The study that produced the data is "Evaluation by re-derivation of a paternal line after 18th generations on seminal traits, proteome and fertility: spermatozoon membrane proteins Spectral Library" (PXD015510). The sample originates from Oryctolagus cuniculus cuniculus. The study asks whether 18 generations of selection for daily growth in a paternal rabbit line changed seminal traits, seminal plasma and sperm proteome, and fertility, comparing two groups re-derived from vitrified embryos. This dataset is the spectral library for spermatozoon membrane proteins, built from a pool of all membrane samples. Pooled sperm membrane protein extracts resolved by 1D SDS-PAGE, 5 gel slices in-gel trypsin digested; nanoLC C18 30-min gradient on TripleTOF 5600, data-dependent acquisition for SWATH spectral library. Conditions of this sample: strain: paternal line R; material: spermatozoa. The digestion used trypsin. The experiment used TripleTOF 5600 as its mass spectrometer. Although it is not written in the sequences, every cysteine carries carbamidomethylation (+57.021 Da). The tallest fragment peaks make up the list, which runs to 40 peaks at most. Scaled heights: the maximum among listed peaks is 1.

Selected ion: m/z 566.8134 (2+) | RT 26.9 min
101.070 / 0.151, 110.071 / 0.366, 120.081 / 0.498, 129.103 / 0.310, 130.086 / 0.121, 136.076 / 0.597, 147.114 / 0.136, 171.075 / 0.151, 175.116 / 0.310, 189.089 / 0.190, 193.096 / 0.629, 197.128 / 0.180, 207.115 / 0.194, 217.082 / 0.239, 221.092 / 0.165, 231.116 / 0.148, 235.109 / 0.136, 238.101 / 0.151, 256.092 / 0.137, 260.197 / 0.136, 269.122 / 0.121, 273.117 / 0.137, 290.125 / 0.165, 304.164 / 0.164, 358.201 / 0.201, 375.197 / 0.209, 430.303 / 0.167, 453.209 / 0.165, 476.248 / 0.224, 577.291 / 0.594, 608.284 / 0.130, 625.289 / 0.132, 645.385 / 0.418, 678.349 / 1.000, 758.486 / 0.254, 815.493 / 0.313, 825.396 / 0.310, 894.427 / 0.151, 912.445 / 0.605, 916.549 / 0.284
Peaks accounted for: {"147.114": "y(1)+", "260.197": "y(2)+", "430.303": "y(4)+", "645.385": "y(6)+", "758.486": "y(7)+", "815.493": "y(8)+", "916.549": "y(9)+", "217.082": "b(2)+", "129.103": "y(1)-H2O+", "130.086": "y(1)-NH3+", "189.089": "a(2)+", "101.070": "imm. Q"}
Best match: TDTGLSQGLLK (prob. 99%)
PTMs: none
Theoretical neutral mass: 1131.6136 Da
Mass error: -1.2 ppm
Matched intensity: 25%
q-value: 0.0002
Source protein: Ropporin-1-like protein (ROPN1L, G1SPK6)
Location: 70-80
Residues the ladder does not order: T1-D2, S6-Q7, G8-L9